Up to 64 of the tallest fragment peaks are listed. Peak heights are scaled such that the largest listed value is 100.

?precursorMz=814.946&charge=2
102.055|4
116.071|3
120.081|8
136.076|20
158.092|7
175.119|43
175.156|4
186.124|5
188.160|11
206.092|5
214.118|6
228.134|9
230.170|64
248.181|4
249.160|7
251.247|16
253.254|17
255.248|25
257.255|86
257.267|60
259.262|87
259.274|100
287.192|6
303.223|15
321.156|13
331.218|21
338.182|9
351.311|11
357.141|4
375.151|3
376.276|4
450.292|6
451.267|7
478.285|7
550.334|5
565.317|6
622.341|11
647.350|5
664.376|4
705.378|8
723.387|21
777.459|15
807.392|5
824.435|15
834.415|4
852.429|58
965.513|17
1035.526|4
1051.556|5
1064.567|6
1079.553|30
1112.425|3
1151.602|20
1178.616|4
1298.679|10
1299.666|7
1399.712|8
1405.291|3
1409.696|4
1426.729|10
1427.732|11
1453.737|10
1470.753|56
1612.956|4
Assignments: 175.119 y1+ +R; 338.182 y2+ +Y; 451.267 y3+ +L; 550.334 y4+ +V; 664.376 y5+ +N; 777.459 y6+ +L; 1064.567 y9+ +GTE; 1151.602 y10+ +S; 1298.679 y11+ +F; 331.218 b1+ +[TMT6plex]-T; 478.285 b2+ +F; 565.317 b3+ +S; 622.341 b4+ +G; 723.387 b5+ +T; 852.429 b6+ +E; 965.513 b7+ +L; 1079.553 b8+ +N; 1178.616 b9+ +V; 158.092 y1-NH3+; 321.156 y2-NH3+; 647.350 y5-NH3+; 705.378 b5-H2O+; 834.415 b6-H2O+; 303.223 a1+; 450.292 a2+; 824.435 a6+; 1051.556 a8+; 375.151 int(SGTE); 102.055 imm. E; 120.081 imm. F; 136.076 imm. Y; 230.170 cleaved tag
Best match: [TMT6plex]-TFSGTELNVLYR
Est. probability: 0.99
Modifications: a TMT 6/10/11-plex tag on the N-terminus; Chemical formula: C71[13C]4H118N17[15N]O22; Share of listed intensity explained: 44%; Cleavages seen: 11 of 11; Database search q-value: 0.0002; Species: Mytilus galloprovincialis; Residues whose order the peaks leave open: none

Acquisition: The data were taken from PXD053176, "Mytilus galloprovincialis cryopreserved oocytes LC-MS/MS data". The sample is from Mytilus galloprovincialis. The sample: material: oocytes; multiplexed conditions: seawater control, DMSO 1.5 M, ethylene glycol 1.5 M, each cryoprotectant with flash freezing or monitored slow freezing; fraction: 5. Peptides were generated by digestion with trypsin. The experiment used LTQ Orbitrap Elite as its mass spectrometer.